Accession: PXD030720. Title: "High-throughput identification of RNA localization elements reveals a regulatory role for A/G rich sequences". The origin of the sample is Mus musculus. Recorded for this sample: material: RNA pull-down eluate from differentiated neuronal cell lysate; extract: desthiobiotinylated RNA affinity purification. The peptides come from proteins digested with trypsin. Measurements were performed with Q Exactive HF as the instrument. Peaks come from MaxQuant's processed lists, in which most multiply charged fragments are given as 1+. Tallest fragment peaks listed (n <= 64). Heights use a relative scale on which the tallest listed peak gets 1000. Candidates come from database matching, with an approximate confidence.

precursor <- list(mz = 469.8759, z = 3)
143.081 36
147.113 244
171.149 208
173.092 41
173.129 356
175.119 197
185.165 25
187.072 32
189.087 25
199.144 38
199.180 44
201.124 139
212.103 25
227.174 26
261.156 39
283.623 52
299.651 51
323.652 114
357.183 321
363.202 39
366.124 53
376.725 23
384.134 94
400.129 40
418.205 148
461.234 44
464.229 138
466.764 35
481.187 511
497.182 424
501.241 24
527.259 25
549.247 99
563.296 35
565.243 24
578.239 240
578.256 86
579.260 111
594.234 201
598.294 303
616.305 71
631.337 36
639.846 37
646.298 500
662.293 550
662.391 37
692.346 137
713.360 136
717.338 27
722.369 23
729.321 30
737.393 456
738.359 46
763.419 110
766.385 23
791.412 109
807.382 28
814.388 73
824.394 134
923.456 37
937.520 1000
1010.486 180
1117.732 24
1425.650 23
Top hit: HM(+15.99)DPPPAPMQDR, probability 0.80; or HMDPP(+15.99)PAPMQDR, probability 0.15
Too few site-determining ions to place the modification firmly.
Protein: Microtubule-associated protein 1B (Map1b, P14873); Location: 2193-2204; Protein's organism: Mus musculus; Observed mass: 1406.606 Da
Peak identities, assuming the first:
175.119 y1
323.652 y5(2+)
363.202 internal-PPPA
400.129 b3
418.205 y3
497.182 b4
549.247 y4
594.234 b5
646.298 y5
717.338 y6
814.388 y7